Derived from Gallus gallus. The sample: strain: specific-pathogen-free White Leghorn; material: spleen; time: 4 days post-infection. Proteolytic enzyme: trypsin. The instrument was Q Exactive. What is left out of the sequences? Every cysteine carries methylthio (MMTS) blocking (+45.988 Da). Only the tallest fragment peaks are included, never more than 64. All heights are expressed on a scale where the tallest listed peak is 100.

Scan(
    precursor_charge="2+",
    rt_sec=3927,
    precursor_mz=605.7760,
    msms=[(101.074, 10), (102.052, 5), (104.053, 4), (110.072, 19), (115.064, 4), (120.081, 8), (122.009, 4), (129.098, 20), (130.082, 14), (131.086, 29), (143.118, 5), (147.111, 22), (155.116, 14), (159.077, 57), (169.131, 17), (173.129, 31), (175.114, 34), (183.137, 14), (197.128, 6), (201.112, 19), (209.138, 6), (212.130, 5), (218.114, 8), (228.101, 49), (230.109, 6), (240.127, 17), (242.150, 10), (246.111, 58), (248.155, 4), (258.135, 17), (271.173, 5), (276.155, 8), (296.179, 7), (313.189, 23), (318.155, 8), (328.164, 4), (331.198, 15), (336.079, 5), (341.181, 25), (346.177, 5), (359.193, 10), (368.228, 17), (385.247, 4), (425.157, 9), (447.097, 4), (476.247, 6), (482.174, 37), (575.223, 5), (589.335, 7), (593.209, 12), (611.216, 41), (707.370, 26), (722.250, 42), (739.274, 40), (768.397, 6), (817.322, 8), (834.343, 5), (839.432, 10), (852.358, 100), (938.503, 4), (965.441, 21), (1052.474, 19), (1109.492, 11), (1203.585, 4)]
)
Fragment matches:
y1: 147.111
y2: 276.155
y3: 425.157
y4: 482.174
y5: 611.216
y6: 739.274
y7: 852.358
y8: 965.441
y9: 1052.474
y10: 1109.492
b2: 159.077
b3: 246.111
b4: 359.193
y5-18: 593.209
y6-17: 722.250
y7-18: 834.343
b3-18: 228.101
b4-18: 341.181
b8-18: 768.397
a3: 218.114
a4: 331.198
int. LQ: 242.150
Match: TGSILQEGCEK
Match confidence: 99%
Also possible: nothing close
Mods: only the fixed ones | Theoretical neutral mass: 1209.5370 Da | Mass error: +0.4 ppm | Share of listed intensity explained: 57% | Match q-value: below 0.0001 | Protein: Succinate dehydrogenase [ubiquinone] flavoprotein subunit, mitochondrial (SDHA, Q9YHT1) | Protein positions: 529-539